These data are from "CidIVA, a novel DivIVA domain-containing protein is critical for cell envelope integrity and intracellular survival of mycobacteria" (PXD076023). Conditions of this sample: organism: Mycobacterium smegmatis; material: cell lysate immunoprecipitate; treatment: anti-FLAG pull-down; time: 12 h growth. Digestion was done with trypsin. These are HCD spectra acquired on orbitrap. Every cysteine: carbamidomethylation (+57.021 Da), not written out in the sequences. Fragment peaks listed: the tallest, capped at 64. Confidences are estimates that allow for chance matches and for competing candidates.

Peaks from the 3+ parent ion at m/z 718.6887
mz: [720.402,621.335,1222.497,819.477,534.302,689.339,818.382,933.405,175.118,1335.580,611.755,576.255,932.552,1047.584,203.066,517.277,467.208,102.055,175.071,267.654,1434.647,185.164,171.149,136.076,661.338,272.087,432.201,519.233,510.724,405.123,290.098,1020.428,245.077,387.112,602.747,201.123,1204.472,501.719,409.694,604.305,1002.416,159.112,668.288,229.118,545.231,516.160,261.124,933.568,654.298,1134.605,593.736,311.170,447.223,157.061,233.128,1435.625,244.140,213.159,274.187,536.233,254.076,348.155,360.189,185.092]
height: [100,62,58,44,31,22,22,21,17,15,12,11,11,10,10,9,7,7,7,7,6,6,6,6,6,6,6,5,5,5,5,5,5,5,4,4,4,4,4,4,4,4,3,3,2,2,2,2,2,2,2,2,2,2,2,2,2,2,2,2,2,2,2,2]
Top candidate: SRGMSGLEDSSDLVVSPYVR
Confidence in the match: 99%
Formula: C90H148N26O33S
Theoretical neutral mass: 2153.0423 Da
Bonds covered: 16 of 19
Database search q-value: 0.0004
Order not fixed by the main ion series: S1-R2, G3-M4, P17-Y18
Fragment matches:
102.055: imm(E)
136.076: imm(Y)
157.061: internal SS-18
175.071: internal SS
175.118: y1
185.092: internal SP
185.164: internal LV-28
201.123: internal DL-28
203.066: internal DS
213.159: internal LV
229.118: internal DL
233.128: internal PY-28
244.140: b2
245.077: internal ED
261.124: internal PY
267.654: y4^2
272.087: internal DSS-18
274.187: y2
290.098: internal DSS
311.170: y5^2
348.155: internal SPY
360.189: internal PYV
405.123: internal DSSD
409.694: b8^2
432.201: b4
447.223: internal VSPY
467.208: b9^2
501.719: b10-18^2
510.724: b10^2
517.277: y4-17
519.233: b5
534.302: y4
545.231: b11-18^2
576.255: b6
602.747: b12-18^2
604.305: y5-17
611.755: b12^2
621.335: y5
668.288: b13^2
689.339: b7
720.402: y6
818.382: b8
819.477: y7
932.552: y8
933.405: b9
1047.584: y9
1134.605: y10
1222.497: b12
1335.580: b13
1434.647: b14